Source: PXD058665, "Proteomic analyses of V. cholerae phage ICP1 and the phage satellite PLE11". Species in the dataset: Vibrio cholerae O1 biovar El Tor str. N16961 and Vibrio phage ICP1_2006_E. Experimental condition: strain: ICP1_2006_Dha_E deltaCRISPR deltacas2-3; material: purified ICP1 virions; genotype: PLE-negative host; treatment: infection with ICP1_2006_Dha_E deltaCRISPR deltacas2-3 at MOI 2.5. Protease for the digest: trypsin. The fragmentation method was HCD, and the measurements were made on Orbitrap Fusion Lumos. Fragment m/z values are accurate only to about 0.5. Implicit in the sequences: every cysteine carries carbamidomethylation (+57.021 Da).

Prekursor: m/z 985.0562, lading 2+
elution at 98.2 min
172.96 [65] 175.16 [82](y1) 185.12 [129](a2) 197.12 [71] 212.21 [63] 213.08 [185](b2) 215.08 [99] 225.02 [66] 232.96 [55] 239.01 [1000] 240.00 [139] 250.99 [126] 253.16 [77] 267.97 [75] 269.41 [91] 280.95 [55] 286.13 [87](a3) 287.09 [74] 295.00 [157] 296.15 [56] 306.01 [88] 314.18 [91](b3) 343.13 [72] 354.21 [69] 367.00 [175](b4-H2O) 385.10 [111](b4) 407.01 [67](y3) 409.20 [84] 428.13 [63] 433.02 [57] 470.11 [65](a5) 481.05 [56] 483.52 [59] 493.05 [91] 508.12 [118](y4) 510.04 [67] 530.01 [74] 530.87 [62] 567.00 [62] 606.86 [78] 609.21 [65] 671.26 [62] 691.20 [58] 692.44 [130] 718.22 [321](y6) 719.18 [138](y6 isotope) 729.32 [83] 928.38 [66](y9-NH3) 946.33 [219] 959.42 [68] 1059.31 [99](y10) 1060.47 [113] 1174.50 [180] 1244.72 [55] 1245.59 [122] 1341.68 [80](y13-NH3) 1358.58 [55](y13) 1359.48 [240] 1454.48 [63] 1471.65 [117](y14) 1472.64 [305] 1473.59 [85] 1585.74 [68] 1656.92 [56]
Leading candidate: VLTALLNANNGGLPLTMTR, probability 99%
Modified residues: none
Chemical formula: C85H149N25O26S
Calculated mass: 1968.0826 Da
Protein: Conserved structural protein (ORF84, F1D1A6)
Location: 371-389
Measured neutral mass: 1968.098 Da
Stretches of unproven order: V1-L2, N7-N9, N10-L13, P14-L15, M17-T18